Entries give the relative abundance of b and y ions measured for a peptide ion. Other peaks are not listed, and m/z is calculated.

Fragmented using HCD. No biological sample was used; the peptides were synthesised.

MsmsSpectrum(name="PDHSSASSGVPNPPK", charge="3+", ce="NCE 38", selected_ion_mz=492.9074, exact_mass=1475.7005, ions=[
    (147.113,15,"y1"),
    (171.113,3,"y3^2"),
    (213.087,3,"b2"),
    (244.166,24,"y2"),
    (262.609,2,"b5^2"),
    (276.661,11,"y5^2"),
    (298.127,1,"b6^2"),
    (341.218,100,"y3"),
    (350.146,5,"b3"),
    (413.670,3,"b9^2"),
    (437.178,4,"b4"),
    (455.261,6,"y4"),
    (524.210,2,"b5"),
    (552.314,42,"y5"),
    (595.247,6,"b6"),
    (651.382,3,"y6"),
    (682.279,3,"b7"),
    (708.404,5,"y7"),
    (795.436,3,"y8"),
    (826.333,12,"b9")
])

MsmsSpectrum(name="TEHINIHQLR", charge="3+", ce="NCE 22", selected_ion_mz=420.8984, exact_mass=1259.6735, ions=[
    (175.119,3,"y1"),
    (231.098,17,"b2"),
    (277.164,10,"y4^2"),
    (288.203,8,"y2"),
    (298.145,1,"b5^2"),
    (333.706,3,"y5^2"),
    (368.156,8,"b3"),
    (390.727,6,"y6^2"),
    (416.262,20,"y3"),
    (423.217,5,"b7^2"),
    (447.269,25,"y7^2"),
    (481.241,2,"b4"),
    (487.246,2,"b8^2"),
    (515.799,100,"y8^2"),
    (553.320,10,"y4"),
    (580.320,6,"y9^2"),
    (595.283,6,"b5"),
    (666.405,2,"y5"),
    (708.367,6,"b6"),
    (780.448,10,"y6"),
    (845.426,1,"b7"),
    (893.532,3,"y7")
])

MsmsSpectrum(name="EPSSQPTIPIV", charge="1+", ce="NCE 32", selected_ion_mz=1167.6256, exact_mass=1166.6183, ions=[
    (227.103,10,"b2"),
    (328.223,100,"y3"),
    (441.307,19,"y4"),
    (529.225,55,"b5"),
    (639.408,19,"y6"),
    (727.326,20,"b7"),
    (840.410,22,"b8")
])

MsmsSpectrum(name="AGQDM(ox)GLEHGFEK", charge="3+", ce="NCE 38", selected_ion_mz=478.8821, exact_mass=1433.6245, ions=[
    (129.066,85,"b2"),
    (147.113,100,"y1"),
    (257.124,7,"b3"),
    (276.155,31,"y2"),
    (309.156,18,"y5^2"),
    (373.677,16,"y6^2"),
    (423.224,29,"y3"),
    (458.730,35,"y8^2"),
    (480.245,96,"y4"),
    (532.247,16,"y9^2"),
    (589.761,16,"y10^2"),
    (617.304,80,"y5"),
    (746.347,54,"y6"),
    (859.431,13,"y7"),
    (916.452,53,"y8"),
    (1063.488,6,"y9"),
    (1178.515,5,"y10")
])

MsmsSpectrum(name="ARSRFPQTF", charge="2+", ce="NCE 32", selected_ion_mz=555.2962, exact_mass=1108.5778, ions=[
    (166.086,75,"y1"),
    (228.146,23,"b2"),
    (236.143,14,"b4^2"),
    (267.134,100,"y2"),
    (309.677,14,"b5^2"),
    (358.204,74,"b6^2"),
    (422.233,48,"b7^2"),
    (441.727,21,"y7^2"),
    (471.279,26,"b4"),
    (472.757,66,"b8^2"),
    (492.245,47,"y4"),
    (519.778,19,"y8^2"),
    (618.347,20,"b5"),
    (639.314,25,"y5"),
    (715.400,10,"b6"),
    (795.415,10,"y6"),
    (882.447,80,"y7")
])

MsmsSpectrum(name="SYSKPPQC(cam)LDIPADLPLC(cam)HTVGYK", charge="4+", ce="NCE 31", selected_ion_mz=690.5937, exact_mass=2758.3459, ions=[
    (147.113,14,"y1"),
    (251.103,43,"b2"),
    (310.176,3,"y2"),
    (338.135,7,"b3"),
    (367.198,14,"y3"),
    (432.705,4,"y7^2"),
    (466.266,4,"y4"),
    (474.716,3,"b8^2"),
    (489.247,3,"y8^2"),
    (490.919,24,"y13^3"),
    (537.774,67,"y9^2"),
    (563.282,3,"b5"),
    (567.314,11,"y5"),
    (594.316,37,"y10^2"),
    (651.829,7,"y11^2"),
    (687.348,9,"y12^2"),
    (704.373,16,"y6"),
    (729.358,2,"b13^2"),
    (735.874,79,"y13^2"),
    (765.370,23,"b20^3"),
    (765.382,23,"y20^3"),
    (788.394,6,"b7"),
    (792.416,8,"y14^2"),
    (808.080,2,"y21^3"),
    (837.091,7,"y22^3"),
    (849.930,3,"y15^2"),
    (864.403,21,"y7"),
    (948.424,5,"b8"),
    (977.487,14,"y8"),
    (1074.540,100,"y9"),
    (1099.043,2,"y19^2"),
    (1147.551,7,"b20^2"),
    (1147.569,7,"y20^2"),
    (1176.535,18,"b10"),
    (1187.624,9,"y10"),
    (1289.620,6,"b11"),
    (1302.651,9,"y11"),
    (1373.688,7,"y12"),
    (1470.741,10,"y13")
])

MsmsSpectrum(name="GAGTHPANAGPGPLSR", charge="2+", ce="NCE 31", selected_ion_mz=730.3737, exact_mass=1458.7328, ions=[
    (175.119,2,"y1"),
    (186.087,1,"b3"),
    (262.151,1,"y2"),
    (287.135,2,"b4"),
    (424.194,34,"b5"),
    (472.288,1,"y4"),
    (518.780,6,"y11^2"),
    (587.310,11,"y12^2"),
    (592.284,1,"b7"),
    (626.362,4,"y6"),
    (666.344,6,"y14^2"),
    (683.383,9,"y7"),
    (706.327,3,"b8"),
    (754.421,5,"y8"),
    (777.364,4,"b9"),
    (834.385,3,"b10"),
    (868.464,7,"y9"),
    (939.501,9,"y10"),
    (988.460,1,"b12"),
    (1036.553,100,"y11"),
    (1173.612,4,"y12")
])

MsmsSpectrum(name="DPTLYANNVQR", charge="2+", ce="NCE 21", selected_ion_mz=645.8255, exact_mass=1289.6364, ions=[
    (175.119,8,"y1"),
    (213.087,6,"b2"),
    (303.178,8,"y2"),
    (314.135,29,"b3"),
    (402.246,4,"y3"),
    (427.219,32,"b4"),
    (432.720,5,"y7^2"),
    (489.262,2,"y8^2"),
    (516.289,6,"y4"),
    (539.786,11,"y9^2"),
    (588.312,11,"y10^2"),
    (590.282,26,"b5"),
    (630.332,22,"y5"),
    (661.319,13,"b6"),
    (701.369,51,"y6"),
    (775.362,2,"b7"),
    (864.432,100,"y7"),
    (889.405,2,"b8"),
    (977.516,17,"y8"),
    (988.473,3,"b9"),
    (1078.564,8,"y9"),
    (1116.532,3,"b10")
])

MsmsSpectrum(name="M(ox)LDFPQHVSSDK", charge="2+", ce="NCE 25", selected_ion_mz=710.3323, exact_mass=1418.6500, ions=[
    (147.113,10,"y1"),
    (261.127,55,"b2"),
    (262.140,5,"y2"),
    (349.172,11,"y3"),
    (376.154,70,"b3"),
    (436.204,39,"y4"),
    (443.200,1,"b7^2"),
    (449.225,7,"y8^2"),
    (522.759,14,"y9^2"),
    (523.222,30,"b4"),
    (535.272,14,"y5"),
    (580.273,17,"y10^2"),
    (620.275,2,"b5"),
    (636.815,5,"y11^2"),
    (637.280,2,"b11^2"),
    (672.331,18,"y6"),
    (748.333,3,"b6"),
    (800.390,5,"y7"),
    (885.392,7,"b7"),
    (897.442,100,"y8"),
    (984.461,14,"b8"),
    (1044.511,39,"y9"),
    (1071.493,5,"b9"),
    (1158.525,2,"b10"),
    (1159.538,43,"y10"),
    (1272.622,3,"y11"),
    (1273.552,6,"b11")
])